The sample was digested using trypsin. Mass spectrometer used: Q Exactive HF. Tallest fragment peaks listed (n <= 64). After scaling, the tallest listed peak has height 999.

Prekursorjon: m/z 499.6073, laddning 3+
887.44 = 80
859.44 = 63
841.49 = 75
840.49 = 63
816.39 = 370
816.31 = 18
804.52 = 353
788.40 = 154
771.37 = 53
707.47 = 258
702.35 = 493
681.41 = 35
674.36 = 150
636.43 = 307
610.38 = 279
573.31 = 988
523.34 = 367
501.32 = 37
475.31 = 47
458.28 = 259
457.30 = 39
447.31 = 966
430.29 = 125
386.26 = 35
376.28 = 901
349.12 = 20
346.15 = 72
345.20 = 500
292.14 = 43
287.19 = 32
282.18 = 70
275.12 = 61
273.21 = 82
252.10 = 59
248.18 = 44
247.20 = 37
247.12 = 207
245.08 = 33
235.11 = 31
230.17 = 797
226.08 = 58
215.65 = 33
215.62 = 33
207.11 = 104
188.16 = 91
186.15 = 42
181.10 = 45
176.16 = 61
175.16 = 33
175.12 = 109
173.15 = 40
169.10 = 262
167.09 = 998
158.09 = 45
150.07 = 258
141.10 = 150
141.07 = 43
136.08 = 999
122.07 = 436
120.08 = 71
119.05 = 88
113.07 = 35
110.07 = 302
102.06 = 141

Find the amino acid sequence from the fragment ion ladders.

The precursor appears at m/z 499.6073 with charge 3+; its neutral mass is 1495.800 Da.

y series, C-terminal end first, starting from the mass of water plus a proton (19.018):
y1 376.28: +357.26 = K(+229.16)
y2 447.31: +71.03 = A
y3 610.38: +163.07 = Y
y4 681.41: +71.03 = A
Gap between the last y ion and the whole peptide (MH+): 815.40 = a gap, left open

The b-ion series, read from the N-terminus, with a start of 1.007 (one proton):
b1 345.20: +344.19 = D with the terminal +229.16
b2 458.28: +113.08 = L/I
b3 573.31: +115.03 = D
b4 702.35: +129.04 = E
b5 816.39: +114.04 = N
b6 887.44: +71.05 = A
The last b ion falls 591.36 short of MH+ minus water, which corresponds to a gap, left open

The assignment is [TMT6plex]-DIDENAYAK[TMT6plex], and calculation gives its mass as 1495.792 Da. The ladders do not distinguish L from I.

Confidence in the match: firm, 99%
Fragment annotation:
| m/z | ion |
|---|---|
| 102.06 | E immonium |
| 136.08 | Y immonium |
| 207.11 | internal-AY-CO |
| 215.65 | y2-NH3++ |
| 230.17 | whole tag |
| 235.11 | internal-AY |
| 245.08 | internal-DE |
| 345.20 | b1 |
| 376.28 | y1 |
| 430.29 | a2 |
| 447.31 | y2 |
| 458.28 | b2 |
| 573.31 | b3 |
| 610.38 | y3 |
| 674.36 | a4 |
| 681.41 | y4 |
| 702.35 | b4 |
| 788.40 | a5 |
| 816.39 | b5 |
| 859.44 | a6 |
| 887.44 | b6 |